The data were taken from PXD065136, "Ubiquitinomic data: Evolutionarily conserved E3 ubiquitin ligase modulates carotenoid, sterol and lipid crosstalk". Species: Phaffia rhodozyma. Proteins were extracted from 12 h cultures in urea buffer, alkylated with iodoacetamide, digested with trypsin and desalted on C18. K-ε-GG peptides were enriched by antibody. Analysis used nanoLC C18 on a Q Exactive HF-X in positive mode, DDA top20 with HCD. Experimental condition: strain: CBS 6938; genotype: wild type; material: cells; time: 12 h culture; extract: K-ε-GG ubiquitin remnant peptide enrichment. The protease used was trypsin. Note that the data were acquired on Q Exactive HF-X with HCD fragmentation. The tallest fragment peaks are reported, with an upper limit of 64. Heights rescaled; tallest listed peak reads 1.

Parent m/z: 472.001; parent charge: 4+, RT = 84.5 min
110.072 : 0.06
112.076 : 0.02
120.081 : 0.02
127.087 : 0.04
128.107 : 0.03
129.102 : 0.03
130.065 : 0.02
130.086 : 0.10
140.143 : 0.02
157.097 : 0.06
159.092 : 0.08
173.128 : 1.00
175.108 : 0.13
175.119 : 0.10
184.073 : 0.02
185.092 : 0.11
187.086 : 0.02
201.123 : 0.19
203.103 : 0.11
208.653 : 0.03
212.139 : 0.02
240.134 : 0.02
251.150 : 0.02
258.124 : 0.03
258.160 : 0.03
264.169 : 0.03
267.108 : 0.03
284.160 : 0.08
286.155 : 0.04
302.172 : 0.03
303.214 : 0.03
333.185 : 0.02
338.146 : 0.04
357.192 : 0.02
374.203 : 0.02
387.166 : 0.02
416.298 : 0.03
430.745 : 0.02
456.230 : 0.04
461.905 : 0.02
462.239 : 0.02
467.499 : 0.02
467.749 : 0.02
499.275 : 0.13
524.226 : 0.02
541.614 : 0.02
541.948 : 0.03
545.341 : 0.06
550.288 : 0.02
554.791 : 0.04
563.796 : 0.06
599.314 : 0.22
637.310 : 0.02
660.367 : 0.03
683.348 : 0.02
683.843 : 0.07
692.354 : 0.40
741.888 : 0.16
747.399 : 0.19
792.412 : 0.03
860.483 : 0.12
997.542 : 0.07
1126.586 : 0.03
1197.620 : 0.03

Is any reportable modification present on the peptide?
No reportable modification.

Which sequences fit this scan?
SLTTVWAEHLSDELKR
Probability correct: 0.99
Runners-up: -

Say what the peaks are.
  175.12 y1
  303.21 y2
  416.30 y3
  208.65 y3^2
  545.34 y4
  660.37 y5
  747.40 y6
  374.20 y6^2
  860.48 y7
  430.75 y7^2
  997.54 y8
  499.28 y8^2
  333.19 y8^3
  1126.59 y9
  563.80 y9^2
  1197.62 y10
  599.31 y10^2
  692.35 y11^2
  461.91 y11^3
  741.89 y12^2
  792.41 y13^2
  201.12 b2
  302.17 b3
  264.17 y4-18^2
  554.79 y9-18^2
  683.35 y11-18^2
  683.84 y11-17^2
  284.16 b3-18
  173.13 a2
  467.50 prec-18^4
  175.11 internal TT-28
  185.09 internal TT-18
  203.10 internal TT
  251.15 internal HL
  258.12 internal WA
  258.16 internal VW-28
  267.11 internal EH
  286.16 internal VW
  338.15 internal AEH
  357.19 internal VWA
  387.17 internal WAE
  524.23 internal WAEH
  110.07 Imm-H
  159.09 Imm-W
  462.24 y11^3 M+1
  467.75 prec-18^4 M+1

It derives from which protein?
60s ribosomal protein l3 (A0A0F7SSD0), residues 101 to 116.